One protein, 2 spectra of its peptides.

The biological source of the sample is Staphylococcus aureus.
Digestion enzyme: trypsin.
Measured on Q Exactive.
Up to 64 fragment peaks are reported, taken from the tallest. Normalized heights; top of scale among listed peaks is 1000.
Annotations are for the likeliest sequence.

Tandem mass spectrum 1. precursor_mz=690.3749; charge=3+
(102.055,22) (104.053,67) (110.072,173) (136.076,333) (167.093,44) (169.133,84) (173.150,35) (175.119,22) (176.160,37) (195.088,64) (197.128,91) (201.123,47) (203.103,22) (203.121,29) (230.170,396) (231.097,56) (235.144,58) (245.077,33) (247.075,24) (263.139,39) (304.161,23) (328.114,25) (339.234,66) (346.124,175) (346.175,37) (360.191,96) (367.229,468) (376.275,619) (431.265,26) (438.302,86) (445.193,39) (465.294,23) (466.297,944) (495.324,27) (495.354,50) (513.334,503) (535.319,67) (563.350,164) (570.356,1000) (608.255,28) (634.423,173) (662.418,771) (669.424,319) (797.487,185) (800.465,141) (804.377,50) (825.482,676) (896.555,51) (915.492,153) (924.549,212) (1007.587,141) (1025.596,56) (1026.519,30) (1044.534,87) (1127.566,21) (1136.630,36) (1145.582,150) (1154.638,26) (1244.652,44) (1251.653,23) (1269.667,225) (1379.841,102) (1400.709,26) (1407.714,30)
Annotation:
  570.356 y3
  466.297 b2
  662.418 b4
  825.482 b5
  376.275 y1
  513.334 y2
  367.229 b1
  230.170 cleaved tag
  136.076 immonium Y
  669.424 y4
  1269.667 b9
  924.549 b6
  797.487 a5
  346.124 int. TED
  634.423 a4
  110.072 immonium H
  563.350 b3
  915.492 y6
  1145.582 y8
  1007.587 b7-H2O
  800.465 y5
  360.191 int. PVY
  197.128 int. VP
  1044.534 y7
  438.302 a2
  169.133 int. VP-CO
  104.053 immonium M
  339.234 a1
  195.088 int. GH
  235.144 int. VY-CO
  1025.596 b7
  231.097 int. TE
  896.555 a6
  201.123 int. VT
  167.093 int. GH-CO
  1244.652 y9
  263.139 int. VY
  445.193 int. VTED
  1136.630 b8-H2O
  245.077 int. ED
  1026.519 y7-H2O
  1407.714 y10
  495.324 y2-H2O
  1154.638 b8
  1400.709 b10
  328.114 int. TED-H2O
  247.075 int. DM
  1251.653 b9-H2O
  102.055 immonium E
  203.103 int. TE-CO
  1127.566 y8-H2O
Rank 1: (tmt)-HVPVYVTEDMVGHK(tmt), probability 0.90

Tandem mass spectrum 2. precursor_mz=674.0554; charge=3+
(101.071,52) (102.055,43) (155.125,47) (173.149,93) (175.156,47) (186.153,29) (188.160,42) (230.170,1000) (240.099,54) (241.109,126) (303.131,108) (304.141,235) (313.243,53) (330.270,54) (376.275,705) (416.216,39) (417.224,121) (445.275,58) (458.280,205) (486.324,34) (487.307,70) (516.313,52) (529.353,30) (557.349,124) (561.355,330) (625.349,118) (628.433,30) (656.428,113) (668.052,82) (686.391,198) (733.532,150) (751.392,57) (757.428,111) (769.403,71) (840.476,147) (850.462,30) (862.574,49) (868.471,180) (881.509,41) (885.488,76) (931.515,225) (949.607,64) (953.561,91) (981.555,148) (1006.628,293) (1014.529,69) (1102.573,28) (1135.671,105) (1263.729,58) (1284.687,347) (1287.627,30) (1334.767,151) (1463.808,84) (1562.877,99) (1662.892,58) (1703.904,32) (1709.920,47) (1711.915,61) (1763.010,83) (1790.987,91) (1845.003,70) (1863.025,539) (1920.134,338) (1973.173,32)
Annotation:
  230.170 cleaved tag
  376.275 y1
  1006.628 y5
  458.280 b1
  686.391 b3
  1334.767 y8
  733.532 y2
  557.349 b2
  757.428 b4
  1135.671 y6
  1562.877 y10
  1463.808 y9
  668.052 precursor-H2O 3+
  885.488 b5
  1014.529 b6
  949.607 y4
  1263.729 y7
  101.071 immonium Q
  862.574 y3
  102.055 immonium E
  1287.627 b9
  529.353 a2
Rank 1: (tmt)-K(succ)VEAQEGSEK(tmt)K(tmt), probability 0.90

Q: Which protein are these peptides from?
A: Small ribosomal subunit protein uS19 (rpsS, P66493).

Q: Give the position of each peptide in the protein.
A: KVEAQEGSEKK (18-28), HVPVYVTEDMVGHK (57-70).

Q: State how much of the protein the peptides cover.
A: 25 out of 92 residues (27%).